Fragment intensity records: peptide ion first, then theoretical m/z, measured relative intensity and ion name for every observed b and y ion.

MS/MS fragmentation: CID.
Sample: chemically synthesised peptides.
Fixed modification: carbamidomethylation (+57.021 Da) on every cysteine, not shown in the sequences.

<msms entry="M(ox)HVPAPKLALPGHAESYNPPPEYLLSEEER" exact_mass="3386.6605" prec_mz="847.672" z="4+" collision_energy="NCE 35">
<mz_array>241.115 285.102 304.162 321.181 358.876 384.170 389.207 391.227 410.234 433.204 438.227 445.749 481.223 481.268 519.759 522.613 537.810 551.624 552.260 562.247 584.280 586.336 632.806 643.993 649.279 649.313 676.344 681.333 683.377 708.695 718.895 720.668 729.859 739.675 741.046 762.363 772.026 777.408 783.417 786.881 826.932 833.399 838.414 868.412 871.094 875.447 876.109 890.492 908.464 913.792 913.804 942.814 946.143 961.529 965.486 1014.012 1028.843 1035.196 1038.510 1062.538 1071.857 1074.613 1080.498 1080.882 1157.535 1167.553 1171.666 1175.586 1228.687 1249.595 1264.606 1306.137 1313.660 1361.658 1365.746 1413.718 1418.711 1436.783 1458.711 1565.826 1572.754</mz_array>
<intensity_array>0.1 0.5 0.6 0.3 0.1 3.6 0.1 0.8 0.8 2.6 0.3 0.7 0.9 0.9 0.6 0.8 1.4 0.9 1.4 3.2 1.3 1.0 1.6 12.4 11.0 11.0 13.9 8.8 1.4 4.1 2.2 5.5 69.5 1.3 0.6 8.9 1.9 2.4 3.7 3.1 2.1 3.4 16.1 0.7 1.0 2.0 13.9 0.6 4.6 6.6 6.6 4.0 0.3 0.5 100.0 6.9 1.8 0.9 4.6 1.5 1.8 2.2 0.5 0.5 0.5 1.7 1.0 2.0 0.1 1.6 7.7 0.8 0.8 8.0 0.1 0.2 0.3 0.2 2.5 0.3 0.3</intensity_array>
<ion>"b4^2" "b2" "y2" "b9^3" "b10^3" "b3" "b7^2" "b11^3" "b12^3" "y3" "y7^2" "b8^2" "b4" "b9^2" "y8^2" "b15^3" "b10^2" "b16^3" "b5" "y4" "y9^2" "b11^2" "y10^2" "b18^3" "y5" "b6" "b19^3" "y11^2" "b13^2" "b20^3" "b14^2" "y18^3" "y12^2" "y19^3" "b21^3" "y6" "y20^3" "b7" "b15^2" "y13^2" "b16^2" "y22^3" "b23^3" "y14^2" "y23^3" "y7" "b24^3" "b8" "b17^2" "y24^3" "b25^3" "b26^3" "y25^3" "b9" "b18^2" "b19^2" "b28^3" "y28^3" "y8" "b20^2" "b29^3" "b10" "y18^2" "y29^3" "y20^2" "y9" "b11" "b22^2" "b12" "y22^2" "y10" "y23^2" "b24^2" "y11" "b13" "b26^2" "y25^2" "b14" "y12" "b15" "y13"</ion>
</msms>

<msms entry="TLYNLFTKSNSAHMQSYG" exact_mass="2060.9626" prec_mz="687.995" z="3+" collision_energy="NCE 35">
<mz_array>215.139 239.103 326.135 378.202 397.169 454.193 491.274 492.245 541.222 585.234 591.811 605.269 605.329 635.327 655.793 722.293 729.328 739.375 752.398 785.870 793.330 804.896 842.891 853.445 868.925 880.362 912.441 924.423 981.540 993.973 994.405 1068.572 1081.437 1182.615 1209.532 1340.684 1477.743 1608.784</mz_array>
<intensity_array>2.1 3.1 3.1 1.1 1.1 0.6 1.5 1.8 2.3 3.7 5.9 5.7 5.7 5.3 5.3 1.2 7.0 1.6 1.2 2.4 2.0 2.2 7.2 0.9 38.0 2.1 100.0 40.7 0.8 6.6 6.6 0.4 0.9 0.4 0.1 0.2 0.1 0.1</intensity_array>
<ion>"b2" "y2" "y3" "b3" "y7^2" "y4" "b8^2" "b4" "y10^2" "y5" "b10^2" "y11^2" "b5" "b11^2" "y12^2" "y6" "y13^2" "b13^2" "b6" "y14^2" "y7" "b14^2" "y15^2" "b7" "b15^2" "y8" "b16^2" "y16^2" "b8" "b17^2" "y9" "b9" "y10" "b10" "y11" "b12" "b13" "b14"</ion>
</msms>

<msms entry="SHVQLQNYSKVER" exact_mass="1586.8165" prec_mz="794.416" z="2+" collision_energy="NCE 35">
<mz_array>225.098 304.162 324.167 347.188 391.214 403.230 404.209 448.235 452.225 512.265 529.257 531.325 565.309 593.304 618.357 642.838 693.368 707.360 750.900 781.420 807.411 895.463 970.474 1023.522 1057.506 1136.606 1185.601 1264.664 1284.670 1363.733 1413.712</mz_array>
<intensity_array>28.9 17.1 100.0 2.3 1.9 28.9 12.5 1.8 55.0 1.4 2.5 27.2 53.7 4.1 41.9 2.8 31.4 1.9 16.1 35.3 6.9 58.8 15.9 91.7 14.2 52.4 6.9 47.4 2.8 16.5 4.3</intensity_array>
<ion>"b2" "y2" "b3" "b6^2" "y6^2" "y3" "b7^2" "y7^2" "b4" "y8^2" "b9^2" "y4" "b5" "b10^2" "y5" "b11^2" "b6" "b12^2" "y12^2" "y6" "b7" "y7" "b8" "y8" "b9" "y9" "b10" "y10" "b11" "y11" "b12"</ion>
</msms>